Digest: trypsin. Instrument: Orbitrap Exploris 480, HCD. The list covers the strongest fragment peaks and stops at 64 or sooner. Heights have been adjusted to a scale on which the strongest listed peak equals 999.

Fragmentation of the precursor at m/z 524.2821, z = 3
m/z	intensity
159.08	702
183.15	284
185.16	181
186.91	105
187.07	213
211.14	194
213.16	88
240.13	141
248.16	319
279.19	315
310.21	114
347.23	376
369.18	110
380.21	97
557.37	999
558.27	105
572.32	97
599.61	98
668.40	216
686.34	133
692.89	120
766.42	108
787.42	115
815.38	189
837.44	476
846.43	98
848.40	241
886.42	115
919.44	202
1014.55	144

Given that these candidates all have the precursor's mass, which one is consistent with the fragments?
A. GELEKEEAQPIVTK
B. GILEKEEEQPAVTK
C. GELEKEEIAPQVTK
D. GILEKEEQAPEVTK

Choice A, GELEKEEAQPIVTK. Ion matches (b and y): 10 for A, 2 for B, 7 for C and 2 for D.

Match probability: 0.99
Fragment ions: 159.08 [a_2] | 183.15 [int PI-CO] | 185.16 [int IV-CO] | 187.07 [b_2] | 211.14 [int PI] | 213.16 [int IV] | 248.16 [y_2] | 279.19 [y_5^2] | 347.23 [y_3] | 557.37 [y_5] | 668.40 [y_6-NH3] | 686.34 [b_6] | 692.89 [y_12^2] | 815.38 [b_7] | 886.42 [b_8] | 1014.55 [y_9]